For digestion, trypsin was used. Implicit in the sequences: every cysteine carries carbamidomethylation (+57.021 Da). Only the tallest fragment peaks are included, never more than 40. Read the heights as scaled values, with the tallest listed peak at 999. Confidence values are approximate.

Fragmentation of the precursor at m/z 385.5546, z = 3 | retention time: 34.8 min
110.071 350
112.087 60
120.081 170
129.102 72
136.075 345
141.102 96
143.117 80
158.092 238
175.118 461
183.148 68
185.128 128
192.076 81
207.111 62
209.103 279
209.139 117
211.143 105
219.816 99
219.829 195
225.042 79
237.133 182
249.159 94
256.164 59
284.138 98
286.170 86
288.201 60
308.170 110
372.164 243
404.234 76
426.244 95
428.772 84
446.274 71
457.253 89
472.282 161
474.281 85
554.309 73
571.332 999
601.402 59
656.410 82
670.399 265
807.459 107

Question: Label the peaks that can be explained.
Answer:
110.071,H immonium
112.087,R-NH3 immonium
136.075,Y immonium
158.092,y1-NH3
175.118,y1
209.103,internal-AH
209.139,internal-HV-CO
237.133,internal-HV
249.159,a2
284.138,internal-PW
286.170,y4 2+
288.201,y2
308.170,internal-AHV
372.164,internal-YAH
404.234,y6 2+
457.253,y3-NH3
474.281,y3
554.309,y4-NH3
571.332,y4
670.399,y5
807.459,y6

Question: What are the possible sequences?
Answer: LYAHVPWLR
Estimated probability: 99%